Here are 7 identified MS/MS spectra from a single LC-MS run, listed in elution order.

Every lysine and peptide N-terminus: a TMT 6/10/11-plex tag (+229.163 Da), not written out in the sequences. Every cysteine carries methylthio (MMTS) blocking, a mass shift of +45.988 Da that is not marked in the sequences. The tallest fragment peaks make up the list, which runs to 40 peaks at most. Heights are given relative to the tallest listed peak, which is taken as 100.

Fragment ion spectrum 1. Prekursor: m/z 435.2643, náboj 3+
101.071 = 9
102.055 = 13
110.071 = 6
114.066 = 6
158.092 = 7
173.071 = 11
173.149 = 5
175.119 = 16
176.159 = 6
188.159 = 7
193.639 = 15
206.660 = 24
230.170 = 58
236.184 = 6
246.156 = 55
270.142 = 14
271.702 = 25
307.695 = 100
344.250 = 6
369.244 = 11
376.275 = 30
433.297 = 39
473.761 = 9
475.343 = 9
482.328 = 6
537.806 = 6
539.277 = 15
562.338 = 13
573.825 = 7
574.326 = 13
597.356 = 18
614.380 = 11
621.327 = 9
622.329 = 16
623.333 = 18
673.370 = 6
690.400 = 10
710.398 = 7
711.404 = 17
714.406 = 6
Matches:
* RIDQEGK | high
Labelled peaks:
101.071,immonium Q
102.055,immonium E
193.639,b1++
230.170,intact tag
307.695,b3++
376.275,y1
433.297,y2
482.328,b2-NH3
562.338,y3
597.356,b3-NH3
614.380,b3
673.370,y4-NH3
690.400,y4

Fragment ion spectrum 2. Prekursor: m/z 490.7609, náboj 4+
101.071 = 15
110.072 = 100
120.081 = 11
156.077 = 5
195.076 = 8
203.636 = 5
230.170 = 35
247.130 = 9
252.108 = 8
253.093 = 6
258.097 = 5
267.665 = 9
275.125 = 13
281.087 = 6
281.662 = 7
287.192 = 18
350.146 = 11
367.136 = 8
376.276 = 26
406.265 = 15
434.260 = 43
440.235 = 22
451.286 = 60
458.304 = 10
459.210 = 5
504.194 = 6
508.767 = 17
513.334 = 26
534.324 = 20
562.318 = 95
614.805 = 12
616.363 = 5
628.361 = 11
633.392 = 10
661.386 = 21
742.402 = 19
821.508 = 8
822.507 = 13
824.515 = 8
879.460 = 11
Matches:
* GFQVAPDHHNDHK | high
Labelled peaks:
101.071,immonium Q
110.072,immonium H
120.081,immonium F
230.170,intact tag
247.130,int. HH-CO
252.108,int. HN
253.093,int. DH
275.125,int. HH
287.192,b1
350.146,int. PDH
367.136,int. HND
376.276,y1
406.265,a2
434.260,b2
440.235,y5++
504.194,int. DHHN
508.767,y6++
513.334,y2
534.324,a3
562.318,b3
614.805,y8++
628.361,y3
633.392,a4
661.386,b4
742.402,y4
879.460,y5

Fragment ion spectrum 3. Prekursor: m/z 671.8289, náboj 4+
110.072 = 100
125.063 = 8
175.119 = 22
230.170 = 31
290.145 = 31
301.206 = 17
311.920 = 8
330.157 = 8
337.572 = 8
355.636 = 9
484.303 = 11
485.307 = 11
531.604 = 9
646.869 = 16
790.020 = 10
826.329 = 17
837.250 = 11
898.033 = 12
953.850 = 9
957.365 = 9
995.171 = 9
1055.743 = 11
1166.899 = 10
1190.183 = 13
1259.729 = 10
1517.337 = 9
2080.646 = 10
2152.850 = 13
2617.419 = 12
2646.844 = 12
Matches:
* APKPDGPGGGPGGSHMGGSYGDDR | fairly high
Labelled peaks:
110.072,immonium H
175.119,y1
230.170,intact tag
290.145,y2
301.206,b1
484.303,b5++
646.869,b10++
826.329,y8
957.365,y9

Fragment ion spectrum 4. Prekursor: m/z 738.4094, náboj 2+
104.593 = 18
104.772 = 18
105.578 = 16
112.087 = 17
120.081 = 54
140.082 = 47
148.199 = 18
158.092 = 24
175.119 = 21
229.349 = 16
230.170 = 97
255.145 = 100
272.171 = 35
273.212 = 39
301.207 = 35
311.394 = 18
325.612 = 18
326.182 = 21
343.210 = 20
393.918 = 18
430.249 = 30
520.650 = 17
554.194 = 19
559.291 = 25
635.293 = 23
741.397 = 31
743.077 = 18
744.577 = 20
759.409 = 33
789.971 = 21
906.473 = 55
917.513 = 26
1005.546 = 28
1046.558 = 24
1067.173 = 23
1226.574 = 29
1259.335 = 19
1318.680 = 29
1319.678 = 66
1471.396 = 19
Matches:
* AEELSFVAGAPR | high
Labelled peaks:
112.087,immonium R-NH3
120.081,immonium F
158.092,y1-NH3
175.119,y1
230.170,intact tag
255.145,y2-NH3
272.171,y2
273.212,a1
301.207,b1
326.182,y3-NH3
343.210,y3
430.249,b2
559.291,b3
741.397,b5-H2O
759.409,b5
906.473,b6
917.513,y9
1005.546,b7
1046.558,y10

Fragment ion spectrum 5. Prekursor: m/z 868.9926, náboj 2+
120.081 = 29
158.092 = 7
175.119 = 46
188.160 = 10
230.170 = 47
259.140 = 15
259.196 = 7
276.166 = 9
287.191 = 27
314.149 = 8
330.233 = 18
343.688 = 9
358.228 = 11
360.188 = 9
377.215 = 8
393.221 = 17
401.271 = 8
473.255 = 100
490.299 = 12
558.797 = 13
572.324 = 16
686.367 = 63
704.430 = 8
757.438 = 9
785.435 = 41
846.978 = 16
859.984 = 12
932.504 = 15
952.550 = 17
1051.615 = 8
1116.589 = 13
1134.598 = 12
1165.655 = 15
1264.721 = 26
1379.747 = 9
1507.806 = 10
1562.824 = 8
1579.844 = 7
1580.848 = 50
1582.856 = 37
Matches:
* GADVNVFTTILTTR | high
Labelled peaks:
120.081,immonium F
158.092,y1-NH3
175.119,y1
230.170,intact tag
259.140,y2-NH3
259.196,a1
276.166,y2
287.191,b1
330.233,a2
358.228,b2
360.188,y3-NH3
377.215,y3
473.255,b3
490.299,y4
572.324,b4
686.367,b5
704.430,y6
757.438,a6
785.435,b6
859.984,precursor-H2O++
932.504,b7
952.550,y8
1051.615,y9
1116.589,b9-H2O
1134.598,b9
1165.655,y10
1264.721,y11
1379.747,y12

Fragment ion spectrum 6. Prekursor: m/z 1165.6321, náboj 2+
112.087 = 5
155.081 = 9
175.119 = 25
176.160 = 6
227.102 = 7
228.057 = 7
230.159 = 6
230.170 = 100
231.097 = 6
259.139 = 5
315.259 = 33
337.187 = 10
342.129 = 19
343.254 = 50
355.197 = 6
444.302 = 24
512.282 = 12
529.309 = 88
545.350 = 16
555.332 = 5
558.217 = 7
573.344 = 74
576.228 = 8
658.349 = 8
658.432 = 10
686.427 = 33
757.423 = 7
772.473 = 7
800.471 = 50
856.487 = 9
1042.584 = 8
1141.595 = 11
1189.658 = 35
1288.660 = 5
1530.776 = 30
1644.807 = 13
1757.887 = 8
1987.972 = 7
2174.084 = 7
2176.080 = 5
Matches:
* ITELNPEDFSVVVEPGVTR | high
Labelled peaks:
112.087,immonium R-NH3
155.081,int. PG
175.119,y1
227.102,int. PE
230.170,intact tag
231.097,int. TE
259.139,y2-NH3
315.259,a1
342.129,int. PED
343.254,b1
355.197,int. PGVT
444.302,b2
512.282,y5-NH3
529.309,y5
545.350,a3
555.332,b3-H2O
573.344,b3
576.228,int. PEDFS
658.349,y6
658.432,a4
686.427,b4
757.423,y7
772.473,a5
800.471,b5
856.487,y8
1042.584,y10
1141.595,b8
1189.658,y11
1288.660,b9
1530.776,y14
1644.807,y15

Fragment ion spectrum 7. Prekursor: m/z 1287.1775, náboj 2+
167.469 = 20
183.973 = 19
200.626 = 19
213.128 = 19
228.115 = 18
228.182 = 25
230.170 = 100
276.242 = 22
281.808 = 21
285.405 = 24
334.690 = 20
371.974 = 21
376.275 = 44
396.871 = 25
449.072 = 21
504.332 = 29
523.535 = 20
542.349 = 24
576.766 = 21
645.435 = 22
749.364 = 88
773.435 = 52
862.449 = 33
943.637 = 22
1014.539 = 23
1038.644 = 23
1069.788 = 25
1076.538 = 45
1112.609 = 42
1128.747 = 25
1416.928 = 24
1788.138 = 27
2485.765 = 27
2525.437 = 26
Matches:
* EGFADIVDALNSPLEGPDQK | fairly high
Labelled peaks:
230.170,intact tag
376.275,y1
504.332,y2
749.364,b5
773.435,y5
862.449,b6
1076.538,b8
1112.609,y8

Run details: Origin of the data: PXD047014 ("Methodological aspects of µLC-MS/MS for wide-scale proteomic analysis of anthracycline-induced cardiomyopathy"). This sample is of Oryctolagus cuniculus origin. Recorded for this sample: strain: New Zealand White; material: left ventricular myocardium; tmt channels: daunorubicin-treated and saline control, 3 animals each. Enzymatic digestion was performed using trypsin. Instrument: Q Exactive (fragmentation by HCD).